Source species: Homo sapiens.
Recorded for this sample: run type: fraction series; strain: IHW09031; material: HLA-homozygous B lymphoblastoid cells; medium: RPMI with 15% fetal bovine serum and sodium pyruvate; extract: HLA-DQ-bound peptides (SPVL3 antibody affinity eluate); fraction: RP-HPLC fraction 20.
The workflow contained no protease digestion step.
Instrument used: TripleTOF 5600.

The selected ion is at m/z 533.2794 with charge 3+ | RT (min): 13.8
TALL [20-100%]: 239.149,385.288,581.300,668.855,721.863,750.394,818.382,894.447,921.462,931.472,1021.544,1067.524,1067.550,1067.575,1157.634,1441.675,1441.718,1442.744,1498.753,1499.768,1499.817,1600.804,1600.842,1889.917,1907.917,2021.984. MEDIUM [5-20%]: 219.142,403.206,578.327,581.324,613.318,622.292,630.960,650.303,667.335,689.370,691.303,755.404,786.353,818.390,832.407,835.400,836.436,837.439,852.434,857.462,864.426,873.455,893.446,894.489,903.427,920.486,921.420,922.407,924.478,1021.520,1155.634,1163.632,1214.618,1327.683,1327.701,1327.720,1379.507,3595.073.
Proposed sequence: NGVADPIIYVLATDH (prob. 0.90)
PTMs: none
Theoretical neutral mass: 1596.8148 Da
Share of listed intensity explained: 9%
Cleavages seen: 6 of 14
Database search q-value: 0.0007
Source protein: Probable G-protein coupled receptor 132 (GPR132, Q9UNW8)
Taxon: Homo sapiens
Neutral mass: 1596.816 Da
Peak identities:
818.390  y7
1327.683  y12
667.335  b7
1155.634  b11
1327.720  b13 +AT
1442.744  b14 +D
650.303  b7-NH3